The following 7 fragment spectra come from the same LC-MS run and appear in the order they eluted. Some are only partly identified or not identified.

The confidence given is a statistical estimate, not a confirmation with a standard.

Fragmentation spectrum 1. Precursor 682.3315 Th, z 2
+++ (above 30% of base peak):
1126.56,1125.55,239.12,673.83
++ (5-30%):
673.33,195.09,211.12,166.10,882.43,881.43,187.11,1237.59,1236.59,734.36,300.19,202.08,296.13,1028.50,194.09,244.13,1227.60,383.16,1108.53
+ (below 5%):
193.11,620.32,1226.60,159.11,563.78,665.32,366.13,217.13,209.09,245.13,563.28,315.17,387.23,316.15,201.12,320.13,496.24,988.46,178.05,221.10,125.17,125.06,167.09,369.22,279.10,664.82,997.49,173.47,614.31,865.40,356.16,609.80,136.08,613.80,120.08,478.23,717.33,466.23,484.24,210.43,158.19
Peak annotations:
244.13,y2 +PQ
620.32,y5 +GYR
734.36,y6 +N
881.43,y7 +F
1028.50,y8 +F
1125.55,y9 +P
563.28,y9^2
1226.60,y10 +T
613.80,y10^2
239.12,b2 +HT
717.33,y6-NH3
1108.53,y9-NH3
221.10,b2-H2O
211.12,a2
673.33,p-H2O^2
217.13,internal PF-CO
245.13,internal PF
120.08,imm(F)
136.08,imm(Y)
563.78,y9^2 M+1
614.31,y10^2 M+1
673.83,p-H2O^2 M+1
882.43,y7 M+1
1126.56,y9 M+1
1227.60,y10 M+1
Leading candidate: HTPFFNGYRPQ (confidence 99%)
Modifications: none | Explained intensity: 72% | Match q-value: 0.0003 | Observed mass: 1362.648 Da | Termini: one end was not made by the enzyme | Order taken from the database: G7-R9, P10-Q11

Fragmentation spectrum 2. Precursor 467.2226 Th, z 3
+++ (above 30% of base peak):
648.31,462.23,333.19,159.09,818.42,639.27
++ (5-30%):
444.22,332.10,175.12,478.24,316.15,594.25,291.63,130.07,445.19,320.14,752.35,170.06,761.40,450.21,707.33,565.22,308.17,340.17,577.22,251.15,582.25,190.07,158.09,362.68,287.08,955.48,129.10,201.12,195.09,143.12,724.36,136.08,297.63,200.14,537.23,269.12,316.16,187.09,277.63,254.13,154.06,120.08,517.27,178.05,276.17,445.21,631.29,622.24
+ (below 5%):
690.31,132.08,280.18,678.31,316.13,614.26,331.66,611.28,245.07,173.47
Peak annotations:
175.12,y1 +R
276.17,y2 +T
333.19,y3 +G
462.23,y4 +E
648.31,y5 +W
761.40,y6 +I
818.42,y7 +G
955.48,y8 +H
478.24,y8^2
332.10,b2 +[Carbamidomethyl]-C[Carbamidomethyl]N
445.19,b3 +L
582.25,b4 +H
291.63,b4^2
639.27,b5 +G
320.14,b5^2
752.35,b6 +I
158.09,y1-NH3
316.16,y3-NH3
444.22,y4-H2O
445.21,y4-NH3
631.29,y5-NH3
316.15,y5-NH3^2
565.22,b4-NH3
622.24,b5-NH3
190.07,a1
611.28,a5
724.36,a6
195.09,internal HG
251.15,internal LH
308.17,internal LHG
316.13,internal WE
159.09,imm(W)
Leading candidate: [Carbamidomethyl]-C[Carbamidomethyl]NLHGIWEGTR (confidence 75%)
Observed mass: 1398.646 Da

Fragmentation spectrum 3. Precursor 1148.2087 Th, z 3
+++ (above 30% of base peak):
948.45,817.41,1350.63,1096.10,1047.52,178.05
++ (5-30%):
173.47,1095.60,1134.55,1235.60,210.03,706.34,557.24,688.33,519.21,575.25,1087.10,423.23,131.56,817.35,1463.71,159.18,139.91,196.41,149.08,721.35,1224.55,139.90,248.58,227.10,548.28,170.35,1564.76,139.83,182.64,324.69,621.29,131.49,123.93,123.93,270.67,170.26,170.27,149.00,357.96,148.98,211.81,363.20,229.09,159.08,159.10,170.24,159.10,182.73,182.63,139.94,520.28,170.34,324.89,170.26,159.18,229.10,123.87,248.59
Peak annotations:
363.20,y3 +STR
621.29,y5 +EE
817.41,y7 +PV
948.45,y8 +M
1047.52,y9 +V
1134.55,y10 +S
1235.60,y11 +T
1350.63,y12 +D
1463.71,y13 +I
1564.76,y14 +T
548.28,b5
706.34,b7 +SA
1224.55,b11
688.33,b7-H2O
520.28,a5
159.08,internal TG
227.10,internal PE
519.21,internal PYEE
Leading candidate: EFTGISAPYEEP[Oxidation]SNPELTIDTSVMPVEESTR at M+1 (confidence 35%); or EFTGISAPYEEPSNP[Oxidation]ELTIDTSVMPVEESTR at M+1 (confidence 35%)
Localization is not certain.
Observed mass: 3441.604 Da (M+1 peak)

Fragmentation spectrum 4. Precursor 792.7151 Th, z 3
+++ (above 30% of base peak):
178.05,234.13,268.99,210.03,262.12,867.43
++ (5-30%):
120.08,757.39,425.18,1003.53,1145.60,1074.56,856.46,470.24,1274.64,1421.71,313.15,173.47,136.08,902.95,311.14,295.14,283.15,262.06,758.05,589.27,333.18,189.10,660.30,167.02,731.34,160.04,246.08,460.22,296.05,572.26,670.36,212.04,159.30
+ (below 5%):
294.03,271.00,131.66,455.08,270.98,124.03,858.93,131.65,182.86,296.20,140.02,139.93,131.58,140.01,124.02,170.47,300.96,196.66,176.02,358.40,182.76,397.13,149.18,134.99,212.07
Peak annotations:
333.18,y3 +GEK
470.24,y4 +H
670.36,y6 +TV
757.39,y7 +S
856.46,y8 +V
1003.53,y9 +F
1074.56,y10 +A
1145.60,y11 +A
1274.64,y12 +E
1421.71,y13 +F
867.43,y16^2 +PSQ
902.95,y17^2 +A
262.12,b2 +[Carbamidomethyl]-GF
425.18,b3 +Y
572.26,b4 +F
858.93,y16-NH3^2
234.13,a2
283.15,internal FY-CO
295.14,internal PSQ-H2O
311.14,internal FY
313.15,internal PSQ
460.22,internal PSQF
589.27,internal PSQFE
660.30,internal PSQFEA
120.08,imm(F)
136.08,imm(Y)
Leading candidate: [Carbamidomethyl]-GFYFAPSQFEAAFVSTVHGEK (confidence 70%)
Observed mass: 2375.123 Da

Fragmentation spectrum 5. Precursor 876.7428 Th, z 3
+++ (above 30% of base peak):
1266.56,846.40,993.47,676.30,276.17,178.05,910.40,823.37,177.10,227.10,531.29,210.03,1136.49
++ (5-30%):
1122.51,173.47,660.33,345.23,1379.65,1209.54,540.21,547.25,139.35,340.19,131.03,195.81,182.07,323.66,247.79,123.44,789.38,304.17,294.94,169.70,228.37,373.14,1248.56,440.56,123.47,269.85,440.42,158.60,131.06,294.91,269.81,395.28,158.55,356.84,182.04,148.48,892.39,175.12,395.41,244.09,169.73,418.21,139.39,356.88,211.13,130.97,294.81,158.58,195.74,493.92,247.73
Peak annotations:
175.12,y1 +R
345.23,y3 +GL
531.29,y5 +GE
660.33,y6 +E
789.38,y7 +E
846.40,y8 +G
993.47,y9 +F
1122.51,y10 +E
1209.54,y11 +S
1266.56,y12 +G
1379.65,y13 +L
304.17,b2 +[Carbamidomethyl]-FV
418.21,b3 +N
547.25,b4 +E
676.30,b5 +E
823.37,b6 +F
910.40,b7 +S
1136.49,b9 +PE
1248.56,y12-H2O
892.39,b7-H2O
177.10,a1
276.17,a2
227.10,internal PE
244.09,internal NE
340.19,internal PEI
373.14,internal NEE
Leading candidate: [Carbamidomethyl]-FVNEEFSPEILGSEFGEEGEGLR (confidence 75%)
Observed mass: 2627.207 Da

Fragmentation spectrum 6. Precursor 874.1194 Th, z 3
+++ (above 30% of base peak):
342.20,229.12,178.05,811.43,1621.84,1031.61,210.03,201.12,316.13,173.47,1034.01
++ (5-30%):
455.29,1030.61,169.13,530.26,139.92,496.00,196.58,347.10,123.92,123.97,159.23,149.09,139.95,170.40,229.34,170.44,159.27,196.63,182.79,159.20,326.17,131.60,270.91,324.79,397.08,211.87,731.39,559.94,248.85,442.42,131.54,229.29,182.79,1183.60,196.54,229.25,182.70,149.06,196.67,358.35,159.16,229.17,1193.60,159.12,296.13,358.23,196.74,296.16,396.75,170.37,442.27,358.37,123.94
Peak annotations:
1193.60,y9
1621.84,y13
811.43,y13^2
1034.01,y17^2
229.12,b2 +DI
342.20,b3 +L
455.29,b4 +L
201.12,a2
347.10,internal ADC[Carbamidomethyl]
Leading candidate: DILLVADC[Carbamidomethyl]VPFALADFH[Carbamidomethyl]KDYLK (confidence 30%)
Observed mass: 2619.336 Da

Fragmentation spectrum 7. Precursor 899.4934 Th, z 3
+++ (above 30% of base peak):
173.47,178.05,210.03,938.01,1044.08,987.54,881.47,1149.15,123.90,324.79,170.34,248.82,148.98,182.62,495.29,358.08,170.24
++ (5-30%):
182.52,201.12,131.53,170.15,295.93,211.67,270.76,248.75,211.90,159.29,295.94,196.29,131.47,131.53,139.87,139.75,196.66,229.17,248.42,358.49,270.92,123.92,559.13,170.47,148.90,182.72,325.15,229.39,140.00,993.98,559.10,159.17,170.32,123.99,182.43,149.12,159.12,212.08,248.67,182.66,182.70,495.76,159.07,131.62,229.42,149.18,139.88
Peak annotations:
881.47,y16^2
938.01,y17^2 +L
987.54,y18^2 +V
1044.08,y19^2 +L
1149.15,y21^2 +PI
201.12,a2
Leading candidate: EVGNPILVLSGGEPLFRPDIFDIAK (confidence 60%)
Observed mass: 2695.458 Da

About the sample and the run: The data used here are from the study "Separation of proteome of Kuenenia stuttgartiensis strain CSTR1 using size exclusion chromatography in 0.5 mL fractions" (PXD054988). The sample analysed here came from Candidatus Kuenenia stuttgartensis. Experimental condition: run type: fraction series; strain: CSTR1; material: cell extract; extract: size exclusion fraction F18 (0.5 mL); fraction: F18. Digestion was done with trypsin. MS2 spectra: HCD, acquired on Orbitrap Fusion.